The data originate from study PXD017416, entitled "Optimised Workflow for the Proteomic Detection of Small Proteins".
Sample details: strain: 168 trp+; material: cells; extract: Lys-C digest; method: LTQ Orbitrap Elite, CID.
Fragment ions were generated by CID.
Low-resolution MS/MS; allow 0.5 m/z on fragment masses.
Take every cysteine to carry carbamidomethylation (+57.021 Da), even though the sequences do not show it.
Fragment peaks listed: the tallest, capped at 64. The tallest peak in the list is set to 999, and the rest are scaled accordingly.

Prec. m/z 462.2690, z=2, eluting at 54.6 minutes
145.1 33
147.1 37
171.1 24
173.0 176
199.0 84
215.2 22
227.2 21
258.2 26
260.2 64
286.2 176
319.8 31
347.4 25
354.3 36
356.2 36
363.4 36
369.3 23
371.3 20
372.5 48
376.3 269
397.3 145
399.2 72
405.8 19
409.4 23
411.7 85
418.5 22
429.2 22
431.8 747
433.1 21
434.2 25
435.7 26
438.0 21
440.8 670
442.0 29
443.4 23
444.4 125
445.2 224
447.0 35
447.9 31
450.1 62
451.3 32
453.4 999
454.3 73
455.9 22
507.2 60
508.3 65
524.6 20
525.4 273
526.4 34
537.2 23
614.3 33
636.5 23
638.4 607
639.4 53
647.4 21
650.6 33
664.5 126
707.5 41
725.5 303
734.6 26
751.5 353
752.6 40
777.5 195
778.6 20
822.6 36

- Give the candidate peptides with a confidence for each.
  [+43.0058]-EIIQHIK (0.90)

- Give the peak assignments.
  parent-H2O++: 453.4
y5: 638.4
y6: 751.5
y4: 525.4
y6++: 376.3
b6: 777.5
b1: 173.0
b2: 286.2
y3: 397.3
b5: 664.5
b3: 399.2
y4-NH3: 508.3
y2: 260.2
y5 iso1: 639.4
y6 iso1: 752.6
y1: 147.1
y4 iso1: 526.4
a1: 145.1
y6-NH3: 734.6
a2: 258.2
b5-NH3: 647.4
b6 iso1: 778.6
a3: 371.3

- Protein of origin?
  Uncharacterized protein YusU (yusU, O32187), residues 79 to 85.

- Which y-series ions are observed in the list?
  y1, y2, y3, y4, y5 and y6.

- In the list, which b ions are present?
  b1, b2, b3, b5 and b6.